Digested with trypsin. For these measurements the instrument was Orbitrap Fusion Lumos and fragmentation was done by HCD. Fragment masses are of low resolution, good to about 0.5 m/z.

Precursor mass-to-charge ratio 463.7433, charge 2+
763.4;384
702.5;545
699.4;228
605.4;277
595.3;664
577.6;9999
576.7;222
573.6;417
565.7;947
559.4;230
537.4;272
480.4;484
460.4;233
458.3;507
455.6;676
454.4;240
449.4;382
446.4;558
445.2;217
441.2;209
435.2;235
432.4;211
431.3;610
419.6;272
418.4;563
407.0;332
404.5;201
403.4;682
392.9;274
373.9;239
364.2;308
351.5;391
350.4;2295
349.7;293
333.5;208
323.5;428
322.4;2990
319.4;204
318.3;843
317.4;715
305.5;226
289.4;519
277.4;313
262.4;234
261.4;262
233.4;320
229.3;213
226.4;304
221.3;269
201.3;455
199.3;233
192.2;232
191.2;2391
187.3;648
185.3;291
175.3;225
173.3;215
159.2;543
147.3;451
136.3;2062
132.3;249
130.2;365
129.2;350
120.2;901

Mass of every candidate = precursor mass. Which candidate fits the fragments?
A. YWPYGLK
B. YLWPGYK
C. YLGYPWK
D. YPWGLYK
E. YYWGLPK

A

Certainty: 95%
Fragment assignments: 147.3 = y1, 317.4 = y3, 480.4 = y4, 577.6 = y5, 350.4 = b2, 322.4 = a2, 159.2 = immonium W, 351.5 = b2 iso1